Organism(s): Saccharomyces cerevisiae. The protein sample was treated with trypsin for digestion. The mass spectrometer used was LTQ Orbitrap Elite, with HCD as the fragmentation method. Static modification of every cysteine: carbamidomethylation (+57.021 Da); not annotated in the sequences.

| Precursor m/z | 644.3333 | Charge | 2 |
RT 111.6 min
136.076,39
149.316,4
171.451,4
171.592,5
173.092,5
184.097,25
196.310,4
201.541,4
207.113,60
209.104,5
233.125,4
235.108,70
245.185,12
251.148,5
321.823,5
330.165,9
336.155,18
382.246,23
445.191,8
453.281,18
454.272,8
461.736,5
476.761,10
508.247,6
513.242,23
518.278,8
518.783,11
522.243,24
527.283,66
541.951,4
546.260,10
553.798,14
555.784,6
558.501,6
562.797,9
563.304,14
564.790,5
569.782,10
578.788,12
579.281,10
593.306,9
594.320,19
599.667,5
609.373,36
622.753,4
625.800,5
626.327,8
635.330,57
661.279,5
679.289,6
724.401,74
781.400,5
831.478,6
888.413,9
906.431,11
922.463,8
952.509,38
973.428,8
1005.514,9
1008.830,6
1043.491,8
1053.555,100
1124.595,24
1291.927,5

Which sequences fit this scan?
YATK[Succinyl]DGVAHLL, 0.90

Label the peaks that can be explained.
136.08 -> imm Y, 173.09 -> internal-AT, 207.11 -> a2, 209.10 -> internal-AH, 235.11 -> b2, 245.19 -> y2, 251.15 -> internal-HL, 330.17 -> internal-TK[Succinyl], 336.16 -> b3, 382.25 -> y3, 445.19 -> internal-TK[Succinyl]D, 453.28 -> y4, 476.76 -> y8^2+, 513.24 -> b9-H2O^2+, 518.28 -> y9-H2O^2+, 522.24 -> b9^2+, 527.28 -> y9^2+, 546.26 -> b4-H2O, 553.80 -> y10-H2O^2+, 562.80 -> y10^2+, 569.78 -> b10-H2O^2+, 578.79 -> b10^2+, 609.37 -> y6, 635.33 -> precursor-H2O^2+, 661.28 -> b5-H2O, 679.29 -> b5, 724.40 -> y7, 888.41 -> b8-H2O, 906.43 -> b8, 952.51 -> y8, 1043.49 -> b9, 1053.56 -> y9, 1124.60 -> y10

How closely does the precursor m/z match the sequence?
By calculation the m/z is 644.3326, which means an error of +1.1 ppm.

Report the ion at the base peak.
Peak at m/z 1053.555, assigned y9: the last 9 residues (TKDGVAHLL), charge 1+.